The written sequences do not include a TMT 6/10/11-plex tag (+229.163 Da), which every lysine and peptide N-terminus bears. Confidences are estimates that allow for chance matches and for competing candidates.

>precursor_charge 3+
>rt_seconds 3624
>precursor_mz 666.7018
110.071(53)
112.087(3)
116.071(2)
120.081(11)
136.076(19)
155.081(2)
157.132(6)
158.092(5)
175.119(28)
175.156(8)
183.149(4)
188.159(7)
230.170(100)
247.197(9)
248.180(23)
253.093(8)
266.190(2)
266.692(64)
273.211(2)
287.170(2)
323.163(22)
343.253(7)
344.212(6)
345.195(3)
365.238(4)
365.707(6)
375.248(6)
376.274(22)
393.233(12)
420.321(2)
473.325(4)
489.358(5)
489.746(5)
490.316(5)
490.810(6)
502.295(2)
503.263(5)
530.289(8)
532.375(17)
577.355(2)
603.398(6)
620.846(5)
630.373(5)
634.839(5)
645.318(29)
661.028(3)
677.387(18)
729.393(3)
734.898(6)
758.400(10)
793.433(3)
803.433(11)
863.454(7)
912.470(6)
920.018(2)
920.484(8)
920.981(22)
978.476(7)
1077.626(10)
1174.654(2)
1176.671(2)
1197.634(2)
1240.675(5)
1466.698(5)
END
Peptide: YHDLYGPIYDKR
Probability: 99%
Could also be: nothing close
Molecular formula: C88[13C]8H142N20[15N]2O24; Matched intensity: 68%; Backbone bonds with an ion: 8 of 11; From protein: Nucleosome assembly protein (PF3D7_1203700, Q8I608); Protein positions: 71-82; Taxon: Plasmodium falciparum; Neutral mass: 1997.084 Da; Order not shown by the fragments: P7-D10
Interpreted peaks:
175.119 y1
532.375 y2
266.692 y2++
1077.626 y7
1240.675 y8
620.846 y8++
677.387 y9++
734.898 y10++
803.433 y11++
393.233 b1
530.289 b2
645.318 b3
323.163 b3++
758.400 b4
978.476 b6
489.746 b6++
1466.698 b10
158.092 y1-NH3
630.373 y3-NH3
793.433 y4-NH3
365.238 a1
502.295 a2
661.028 precursor-NH3+++
155.081 int. GP
253.093 int. HD
110.071 H immonium
112.087 R-NH3 immonium
136.076 Y immonium
230.170 whole tag

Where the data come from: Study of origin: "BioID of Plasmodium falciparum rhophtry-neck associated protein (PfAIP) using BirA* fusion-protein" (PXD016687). Taxonomy: Plasmodium falciparum. Proteins were proteolysed with trypsin.